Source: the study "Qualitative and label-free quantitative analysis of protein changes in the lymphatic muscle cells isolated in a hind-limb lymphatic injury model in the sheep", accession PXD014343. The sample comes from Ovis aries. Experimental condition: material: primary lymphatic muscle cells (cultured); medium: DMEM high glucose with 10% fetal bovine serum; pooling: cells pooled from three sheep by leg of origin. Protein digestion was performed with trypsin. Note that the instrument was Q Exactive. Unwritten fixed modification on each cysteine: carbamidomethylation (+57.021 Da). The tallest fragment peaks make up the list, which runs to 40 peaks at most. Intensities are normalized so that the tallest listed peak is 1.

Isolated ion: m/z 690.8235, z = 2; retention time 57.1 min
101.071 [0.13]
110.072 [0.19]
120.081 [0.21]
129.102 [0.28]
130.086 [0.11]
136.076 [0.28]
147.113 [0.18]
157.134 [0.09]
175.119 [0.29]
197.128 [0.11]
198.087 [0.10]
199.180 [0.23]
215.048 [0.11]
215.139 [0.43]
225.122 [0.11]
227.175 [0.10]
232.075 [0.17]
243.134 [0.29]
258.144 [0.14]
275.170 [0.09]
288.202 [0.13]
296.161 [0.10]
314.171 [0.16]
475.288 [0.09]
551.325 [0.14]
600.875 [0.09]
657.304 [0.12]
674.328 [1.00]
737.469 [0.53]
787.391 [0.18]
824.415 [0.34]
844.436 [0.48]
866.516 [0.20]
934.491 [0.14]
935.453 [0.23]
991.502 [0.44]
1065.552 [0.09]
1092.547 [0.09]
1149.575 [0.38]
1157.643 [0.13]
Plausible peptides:
#1 ACGTFGIPCELR	very high, 99%
Elemental formula: C58H93N17O18S2 | Precursor mass error: -0.1 ppm | Share of listed intensity explained: 38% | Order not fixed by the main ion series: A1-C2, G6-I7, P8-E10
Marked peaks: 674.328 = y5; 844.436 = y7; 991.502 = y8; 1149.575 = y10; 175.119 = y1; 120.081 = F immonium; 232.075 = b2; 288.202 = y2; 657.304 = y5-NH3; 1092.547 = y9
Likely also present: ELALQSFDTVQK [z=2] - 147.113 = y1; 243.134 = b2; 275.170 = y2; 314.171 = b3; 475.288 = y4; 824.415 = y7; 1065.552 = y9